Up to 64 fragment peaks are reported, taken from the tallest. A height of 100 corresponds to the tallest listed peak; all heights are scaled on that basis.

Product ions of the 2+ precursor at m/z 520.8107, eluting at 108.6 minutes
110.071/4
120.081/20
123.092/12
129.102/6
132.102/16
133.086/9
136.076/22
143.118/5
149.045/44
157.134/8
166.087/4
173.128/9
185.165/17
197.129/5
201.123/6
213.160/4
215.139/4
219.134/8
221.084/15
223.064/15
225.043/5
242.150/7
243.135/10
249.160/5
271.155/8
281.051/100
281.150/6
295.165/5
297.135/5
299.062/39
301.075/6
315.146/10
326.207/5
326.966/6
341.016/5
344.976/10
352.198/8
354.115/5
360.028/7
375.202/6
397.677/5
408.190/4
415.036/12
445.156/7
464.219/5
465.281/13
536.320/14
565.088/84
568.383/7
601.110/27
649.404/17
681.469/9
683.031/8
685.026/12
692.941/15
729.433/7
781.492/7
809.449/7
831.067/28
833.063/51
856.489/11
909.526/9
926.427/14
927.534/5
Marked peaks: 132.102 y1, 295.165 y2, 856.489 y7, 927.534 y8, 536.320 b5, 649.404 b6, 909.526 b8, 157.134 a2, 110.071 H immonium, 136.076 Y immonium
First choice: LATIHLPYL
Match confidence: 90%
Also possible: -
Modifications: none; Calculated monoisotopic mass: 1039.6066 Da; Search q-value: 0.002; Protein match: Tapasin (TAPBP, O15533); Residues: 270-278; Protein's organism: Homo sapiens; Precursor neutral mass: 1039.607 Da; Residues whose order the peaks leave open: T3-H5

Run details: The sample is from Homo sapiens. Conditions of this sample: material: primary tumor tissue (colon); clinical group: colorectal adenocarcinoma; extract: HLA class I peptides (W6/32 immunoprecipitation). Note that the peptides were measured with no protease digestion. The experiment used Orbitrap Ascend as its mass spectrometer.